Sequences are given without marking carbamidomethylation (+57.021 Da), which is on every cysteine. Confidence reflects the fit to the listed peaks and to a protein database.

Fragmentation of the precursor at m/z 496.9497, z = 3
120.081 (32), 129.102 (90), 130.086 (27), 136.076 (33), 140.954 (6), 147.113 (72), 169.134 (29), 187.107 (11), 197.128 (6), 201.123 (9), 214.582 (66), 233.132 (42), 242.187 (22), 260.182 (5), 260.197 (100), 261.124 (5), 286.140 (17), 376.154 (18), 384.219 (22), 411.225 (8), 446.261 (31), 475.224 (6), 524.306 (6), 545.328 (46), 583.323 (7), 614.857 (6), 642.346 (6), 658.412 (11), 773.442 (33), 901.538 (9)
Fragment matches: {"y1-H2O": 129.102, "y1-NH3": 130.086, "y1": 147.113, "b2-CH4SO": 197.128, "a2": 233.132, "y2-H2O": 242.187, "y2": 260.197, "b2": 261.124, "internal-VAD": 286.140, "b3": 376.154, "b4-CH4SO": 411.225, "y4": 446.261, "b4": 475.224, "b5-CH4SO": 524.306, "y5": 545.328, "y11++": 614.857, "y6": 658.412, "y7": 773.442, "y8": 901.538}
Match: M[Oxidation]IDVLKDIVADIK
Probability: 99%
Molecular formula: C66H117N15O21S
Calculated monoisotopic mass: 1487.8269 Da
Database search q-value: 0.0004
Measured neutral mass: 1487.827 Da

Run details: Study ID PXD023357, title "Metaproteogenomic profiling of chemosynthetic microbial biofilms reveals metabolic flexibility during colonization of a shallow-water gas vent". Experimental condition: organism: microbial mat metagenome (Epsilon- and Gammaproteobacteria); material: filamentous microbial biofilm; setting: shallow-water marine gas vent, about 3 m depth; extract: total protein, Laemmli buffer and urea, in-gel trypsin digest; method: label-free nanoLC-MS/MS, C18, Q Exactive HF, data-dependent acquisition. The digesting enzyme was trypsin.